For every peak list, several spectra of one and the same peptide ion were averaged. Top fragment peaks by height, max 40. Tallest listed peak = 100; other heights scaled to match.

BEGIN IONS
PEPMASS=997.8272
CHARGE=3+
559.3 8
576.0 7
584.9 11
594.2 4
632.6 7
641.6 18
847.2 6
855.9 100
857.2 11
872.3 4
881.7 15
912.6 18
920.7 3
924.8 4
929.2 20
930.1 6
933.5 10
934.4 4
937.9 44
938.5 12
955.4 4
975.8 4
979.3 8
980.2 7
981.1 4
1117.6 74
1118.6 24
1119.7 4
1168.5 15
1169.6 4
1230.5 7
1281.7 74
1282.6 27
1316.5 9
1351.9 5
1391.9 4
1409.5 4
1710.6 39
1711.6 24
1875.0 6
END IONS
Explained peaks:
584.9 y9++
641.6 y10++
855.9 b17++ or y23+++
857.2 y14++
912.6 b18++ or y16-H2O++
1168.5 y9
1169.6 y9 isotope
1281.7 y10
1282.6 y10 isotope
1409.5 b26++
1710.6 b17
1711.6 b17 isotope
Possible identities:
  LPDTGLPTLQNGAAVM(ox)DLVWDPFDPHR: 60%
  other: 40%

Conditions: The sample derives from Rattus norvegicus. Peptides were fragmented with CID. Fragment m/z values are accurate only to about 0.5.